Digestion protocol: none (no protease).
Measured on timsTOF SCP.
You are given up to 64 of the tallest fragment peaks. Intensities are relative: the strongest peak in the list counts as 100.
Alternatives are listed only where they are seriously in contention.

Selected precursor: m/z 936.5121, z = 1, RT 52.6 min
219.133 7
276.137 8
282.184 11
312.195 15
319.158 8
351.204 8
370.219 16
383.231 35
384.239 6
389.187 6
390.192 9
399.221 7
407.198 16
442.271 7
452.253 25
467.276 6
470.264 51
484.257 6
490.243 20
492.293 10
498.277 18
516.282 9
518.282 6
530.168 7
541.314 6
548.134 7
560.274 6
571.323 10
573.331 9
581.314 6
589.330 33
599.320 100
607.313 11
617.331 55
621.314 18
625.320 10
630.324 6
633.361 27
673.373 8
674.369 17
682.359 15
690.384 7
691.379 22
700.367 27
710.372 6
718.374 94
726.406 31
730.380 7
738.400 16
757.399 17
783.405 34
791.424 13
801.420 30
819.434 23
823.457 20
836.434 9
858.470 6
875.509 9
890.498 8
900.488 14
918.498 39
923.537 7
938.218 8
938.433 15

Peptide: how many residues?
The peptide is 9 residues long.

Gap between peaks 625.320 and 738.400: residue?
Observed 113.080, residue mass 113.084, matched to leucine or isoleucine (L/I).

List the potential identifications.
TPLASFTTV [confident]

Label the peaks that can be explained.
[(219.133, "y2"), (282.184, "int PLA"), (312.195, "b3"), (383.231, "b4"), (384.239, "b4 M+1"), (407.198, "int ASFT"), (442.271, "a5"), (452.253, "b5-H2O"), (470.264, "b5"), (516.282, "int PLASF"), (589.330, "a6"), (599.320, "b6-H2O"), (607.313, "y6-H2O"), (617.331, "b6"), (625.320, "y6"), (690.384, "a7"), (700.367, "b7-H2O"), (718.374, "b7"), (738.400, "y7"), (791.424, "a8"), (801.420, "b8-H2O"), (819.434, "b8"), (918.498, "precursor-H2O")]

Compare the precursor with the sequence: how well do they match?
Since the calculated m/z is 936.5037, the error works out to +9.0 ppm.

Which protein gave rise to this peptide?
Bromodomain-containing protein 8 (BRD8, Q9H0E9), residues 280 to 288.

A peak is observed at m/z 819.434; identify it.
m/z 819.434 = b8; the first 8 residues (TPLASFTT), charge 1+.